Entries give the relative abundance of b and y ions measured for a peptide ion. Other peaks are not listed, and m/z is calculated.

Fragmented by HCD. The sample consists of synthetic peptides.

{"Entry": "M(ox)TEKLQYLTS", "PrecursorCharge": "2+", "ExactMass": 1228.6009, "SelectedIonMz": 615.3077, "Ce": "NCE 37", "data": [[106.050, 16.0, "y1"], [207.098, 100.0, "y2"], [249.090, 43.0, "b2"], [374.189, 8.0, "b6++"], [378.133, 25.0, "b3"], [455.721, 5.0, "b7++"], [506.228, 13.0, "b4"], [619.312, 29.0, "b5"], [747.371, 66.0, "b6"], [852.483, 2.0, "y7"], [910.434, 40.0, "b7"], [1023.518, 4.0, "b8"]]}

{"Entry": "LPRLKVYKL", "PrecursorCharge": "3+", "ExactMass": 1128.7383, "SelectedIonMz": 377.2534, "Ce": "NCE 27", "data": [[132.102, 3.0, "y1"], [260.197, 8.0, "y2"], [261.668, 1.0, "y4++"], [354.250, 2.0, "b6++"], [367.245, 2.0, "b3"], [423.260, 6.0, "y3"], [460.308, 2.0, "y7++"], [499.829, 10.0, "b8++"], [508.834, 100.0, "y8++"], [522.329, 3.0, "y4"], [608.424, 5.0, "b5"], [707.493, 2.0, "b6"], [870.556, 4.0, "b7"]]}

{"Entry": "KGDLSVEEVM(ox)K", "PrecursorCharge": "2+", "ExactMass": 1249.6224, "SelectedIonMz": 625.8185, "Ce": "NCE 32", "data": [[147.113, 62.5, "y1"], [186.124, 12.5, "b2"], [294.148, 100.0, "y2"], [301.151, 41.7, "b3"], [393.217, 33.3, "y3"], [414.235, 20.8, "b4"], [429.714, 8.3, "b8++"], [501.267, 12.5, "b5"], [522.259, 16.7, "y4"], [600.335, 29.2, "b6"], [651.302, 25.0, "y5"], [729.378, 25.0, "b7"], [750.370, 16.7, "y6"], [837.402, 41.7, "y7"], [858.420, 75.0, "b8"], [950.486, 16.7, "y8"], [957.489, 70.9, "b9"], [1065.513, 12.5, "y9"], [1104.524, 16.7, "b10"], [1122.535, 50.0, "y10"]]}

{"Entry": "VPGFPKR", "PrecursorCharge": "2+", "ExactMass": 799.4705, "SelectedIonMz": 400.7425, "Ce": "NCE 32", "data": [[175.119, 17.0, "y1"], [197.128, 3.0, "b2"], [254.150, 1.0, "b3"], [274.171, 5.0, "y4++"], [302.682, 3.0, "y5++"], [351.208, 100.0, "y6++"], [400.267, 37.0, "y3"], [401.218, 14.0, "b4"], [547.335, 13.0, "y4"], [604.357, 64.0, "y5"], [701.409, 26.0, "y6"]]}

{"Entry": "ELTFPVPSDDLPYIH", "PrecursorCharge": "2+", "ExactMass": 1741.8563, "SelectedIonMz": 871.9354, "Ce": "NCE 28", "data": [[156.077, 13.0, "y1"], [243.134, 18.0, "b2"], [269.161, 4.0, "y2"], [344.182, 40.0, "b3"], [432.224, 1.0, "y3"], [491.250, 8.0, "b4"], [528.753, 36.0, "y9++"], [529.277, 35.0, "y4"], [578.288, 2.0, "y10++"], [588.303, 5.0, "b5"], [626.814, 20.0, "y11++"], [642.361, 13.0, "y5"], [687.371, 7.0, "b6"], [700.348, 28.0, "y12++"], [750.872, 1.0, "y13++"], [757.388, 4.0, "y6"], [872.415, 4.0, "y7"], [959.447, 3.0, "y8"], [1056.500, 98.0, "y9"], [1155.568, 7.0, "y10"], [1252.621, 100.0, "y11"], [1399.689, 7.0, "y12"], [1500.737, 3.0, "y13"]]}

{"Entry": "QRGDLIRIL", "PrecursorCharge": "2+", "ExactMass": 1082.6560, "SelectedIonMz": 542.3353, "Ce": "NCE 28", "data": [[132.102, 16.0, "y1"], [245.186, 15.0, "y2"], [285.167, 20.0, "b2"], [342.195, 5.0, "b6++"], [401.287, 14.0, "y3"], [420.246, 100.0, "b7++"], [457.215, 87.0, "b4"], [476.788, 44.0, "b8++"], [478.306, 7.0, "y8++"], [514.371, 14.0, "y4"], [570.299, 16.0, "b5"], [627.455, 98.0, "y5"], [683.383, 21.0, "b6"], [742.482, 7.0, "y6"], [799.504, 57.0, "y7"]]}

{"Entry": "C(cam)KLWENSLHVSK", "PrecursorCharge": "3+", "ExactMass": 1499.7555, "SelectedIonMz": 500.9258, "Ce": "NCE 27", "data": [[147.113, 33.0, "y1"], [234.145, 50.0, "y2"], [235.640, 27.0, "y4++"], [289.133, 43.0, "b2"], [292.182, 13.0, "y5++"], [294.652, 13.0, "b4++"], [333.213, 38.0, "y3"], [335.698, 24.0, "y6++"], [359.173, 22.0, "b5++"], [392.719, 35.0, "y7++"], [402.217, 47.0, "b3"], [416.195, 17.0, "b6++"], [457.241, 17.0, "y8++"], [459.711, 20.0, "b7++"], [470.272, 100.0, "y4"], [516.253, 2.0, "b8++"], [550.280, 52.0, "y9++"], [583.356, 45.0, "y5"], [584.782, 48.0, "b9++"], [606.822, 72.0, "y10++"], [634.316, 22.0, "b10++"], [670.388, 58.0, "y6"], [670.870, 13.0, "y11++"], [677.832, 25.0, "b11++"], [717.339, 53.0, "b5"], [784.431, 68.0, "y7"], [831.382, 8.0, "b6"], [913.474, 33.0, "y8"], [918.414, 15.0, "b7"], [1031.498, 11.0, "b8"], [1099.553, 5.0, "y9"]]}

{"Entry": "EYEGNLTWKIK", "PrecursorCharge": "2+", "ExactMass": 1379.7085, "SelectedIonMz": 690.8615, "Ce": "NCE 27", "data": [[147.113, 54.0, "y1"], [260.197, 46.0, "y2"], [293.113, 58.0, "b2"], [388.292, 35.0, "y3"], [422.156, 12.0, "b3"], [451.777, 4.0, "y7++"], [479.177, 2.0, "b4"], [480.287, 26.0, "y8++"], [544.809, 70.0, "y9++"], [574.371, 39.0, "y4"], [593.220, 5.0, "b5"], [626.340, 47.0, "y10++"], [675.419, 76.0, "y5"], [706.304, 8.0, "b6"], [788.503, 42.0, "y6"], [807.352, 5.0, "b7"], [902.546, 24.0, "y7"], [959.567, 100.0, "y8"], [993.431, 5.0, "b8"], [1088.610, 97.0, "y9"], [1121.526, 6.0, "b9"], [1234.610, 18.0, "b10"]]}

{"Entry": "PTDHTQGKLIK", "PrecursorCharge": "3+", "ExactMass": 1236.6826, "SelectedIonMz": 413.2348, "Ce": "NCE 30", "data": [[147.113, 100.0, "y1"], [199.108, 15.0, "b2"], [226.100, 19.0, "b4++"], [260.197, 26.0, "y2"], [276.624, 6.0, "b5++"], [314.135, 7.0, "b3"], [373.281, 7.0, "y3"], [433.212, 33.0, "b8++"], [451.194, 23.0, "b4"], [462.785, 26.0, "y8++"], [489.754, 23.0, "b9++"], [520.298, 19.0, "y9++"], [546.296, 5.0, "b10++"], [558.397, 39.0, "y5"], [570.822, 62.0, "y10++"], [680.300, 6.0, "b6"], [686.456, 15.0, "y6"], [787.504, 23.0, "y7"], [865.416, 13.0, "b8"]]}

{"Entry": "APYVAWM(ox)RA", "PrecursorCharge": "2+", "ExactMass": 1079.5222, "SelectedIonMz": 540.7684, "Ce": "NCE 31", "data": [[169.097, 44.0, "b2"], [246.156, 3.0, "y2"], [332.160, 42.0, "b3"], [393.191, 8.0, "y3"], [431.229, 24.0, "b4"], [456.723, 2.0, "y7++"], [502.266, 7.0, "b5"], [505.250, 75.0, "y8++"], [579.271, 39.0, "y4"], [650.308, 100.0, "y5"], [749.376, 69.0, "y6"], [912.440, 57.0, "y7"], [1009.492, 5.0, "y8"]]}

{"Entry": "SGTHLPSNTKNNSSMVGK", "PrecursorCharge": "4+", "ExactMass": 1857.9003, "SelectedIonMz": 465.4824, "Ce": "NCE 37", "data": [[145.061, 6.0, "b2"], [147.113, 23.0, "y1"], [152.105, 1.0, "y3++"], [192.087, 3.0, "b4++"], [204.134, 100.0, "y2"], [217.625, 1.0, "y4++"], [248.629, 1.0, "b5++"], [303.203, 48.0, "y3"], [383.167, 46.0, "b4"], [434.243, 23.0, "y4"], [448.217, 2.0, "b9++"], [482.748, 3.0, "y9++"], [496.251, 53.0, "b5"], [512.265, 2.0, "b10++"], [521.275, 21.0, "y5"], [533.271, 2.0, "y10++"], [569.286, 3.0, "b11++"], [572.290, 3.0, "y16+++"], [590.293, 3.0, "y11++"], [591.297, 1.0, "y17+++"], [593.304, 3.0, "b6"], [608.307, 9.0, "y6"], [626.307, 4.0, "b12++"], [633.809, 3.0, "y12++"], [680.336, 5.0, "b7"], [682.335, 4.0, "y13++"], [722.350, 5.0, "y7"], [794.379, 4.0, "b8"], [836.393, 12.0, "y8"], [895.427, 6.0, "b9"], [964.488, 3.0, "y9"], [1065.536, 1.0, "y10"]]}